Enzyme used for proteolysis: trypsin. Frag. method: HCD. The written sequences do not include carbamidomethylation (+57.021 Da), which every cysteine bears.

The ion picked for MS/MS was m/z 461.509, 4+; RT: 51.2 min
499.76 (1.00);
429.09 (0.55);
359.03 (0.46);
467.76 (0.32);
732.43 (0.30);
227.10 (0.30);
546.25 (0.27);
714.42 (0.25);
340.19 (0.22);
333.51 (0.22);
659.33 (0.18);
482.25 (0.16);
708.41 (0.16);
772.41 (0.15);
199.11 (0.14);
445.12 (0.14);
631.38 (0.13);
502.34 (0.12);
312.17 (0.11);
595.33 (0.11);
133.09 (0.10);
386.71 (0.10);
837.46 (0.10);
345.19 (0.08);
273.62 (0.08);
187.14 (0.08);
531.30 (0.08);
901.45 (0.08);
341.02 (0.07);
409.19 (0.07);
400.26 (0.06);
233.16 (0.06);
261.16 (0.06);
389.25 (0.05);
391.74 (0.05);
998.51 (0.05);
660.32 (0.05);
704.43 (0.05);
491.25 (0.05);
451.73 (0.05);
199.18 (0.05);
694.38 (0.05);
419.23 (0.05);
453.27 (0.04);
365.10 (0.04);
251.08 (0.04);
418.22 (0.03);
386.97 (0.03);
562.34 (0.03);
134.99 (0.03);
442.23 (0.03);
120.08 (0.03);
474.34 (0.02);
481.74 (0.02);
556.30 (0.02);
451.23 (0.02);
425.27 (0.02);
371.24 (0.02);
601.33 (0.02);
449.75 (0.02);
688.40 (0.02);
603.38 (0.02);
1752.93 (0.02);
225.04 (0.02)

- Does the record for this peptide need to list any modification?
  Yes. The peptide carries the following: oxidation on M13.

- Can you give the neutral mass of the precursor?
  1842.007 Da, from (m/z − 1.00728) × 4.

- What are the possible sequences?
  - KLFLETLPELLHM[Oxidation]SR, 99%

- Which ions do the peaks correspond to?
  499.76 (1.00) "y8++";
429.09 (0.55) "unknown";
359.03 (0.46) "unknown";
467.76 (0.32) "y8-CH4SO++";
732.43 (0.30) "b6+";
227.10 (0.30) "int(PE)";
546.25 (0.27) "y4+";
714.42 (0.25) "b6-H2O+";
340.19 (0.22) "int(LPE)";
333.51 (0.22) "y8+++";
659.33 (0.18) "y5+";
482.25 (0.16) "y4-CH4SO+";
708.41 (0.16) "y6-CH4SO+";
772.41 (0.15) "y6+";
199.11 (0.14) "int(PE-CO)";
445.12 (0.14) "unknown";
631.38 (0.13) "b5+";
502.34 (0.12) "b4+";
312.17 (0.11) "unknown";
595.33 (0.11) "y5-CH4SO+";
133.09 (0.10) "unknown";
386.71 (0.10) "y6++";
837.46 (0.10) "y7-CH4SO+";
345.19 (0.08) "y3-CH4SO+";
273.62 (0.08) "y4++";
187.14 (0.08) "unknown";
531.30 (0.08) "unknown";
901.45 (0.08) "y7+";
341.02 (0.07) "unknown";
409.19 (0.07) "y3+";
400.26 (0.06) "unknown";
233.16 (0.06) "int(LF-CO)";
261.16 (0.06) "int(LF)";
389.25 (0.05) "b3+";
391.74 (0.05) "unknown";
998.51 (0.05) "y8+";
660.32 (0.05) "unknown";
704.43 (0.05) "unknown";
491.25 (0.05) "y8-NH3++";
451.73 (0.05) "unknown";
199.18 (0.05) "unknown";
694.38 (0.05) "unknown";
419.23 (0.05) "y7-CH4SO++";
453.27 (0.04) "int(LPEL)";
365.10 (0.04) "unknown";
251.08 (0.04) "unknown";
418.22 (0.03) "unknown";
386.97 (0.03) "unknown";
562.34 (0.03) "unknown";
134.99 (0.03) "unknown";
442.23 (0.03) "y7-H2O++";
120.08 (0.03) "Imm-F";
474.34 (0.02) "a4+";
481.74 (0.02) "unknown";
556.30 (0.02) "y9++";
451.23 (0.02) "y7++";
425.27 (0.02) "unknown";
371.24 (0.02) "b3-H2O+";
601.33 (0.02) "unknown";
449.75 (0.02) "unknown";
688.40 (0.02) "unknown";
603.38 (0.02) "unknown";
1752.93 (0.02) "unknown";
225.04 (0.02) "unknown"

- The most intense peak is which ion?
  The annotation at m/z 499.76 is y8++, which stands for the last 8 residues (PELLHMSR), charge 2+.

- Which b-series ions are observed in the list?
  b3, b4, b5 and b6.

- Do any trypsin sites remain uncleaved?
  Missed after K1; count 1.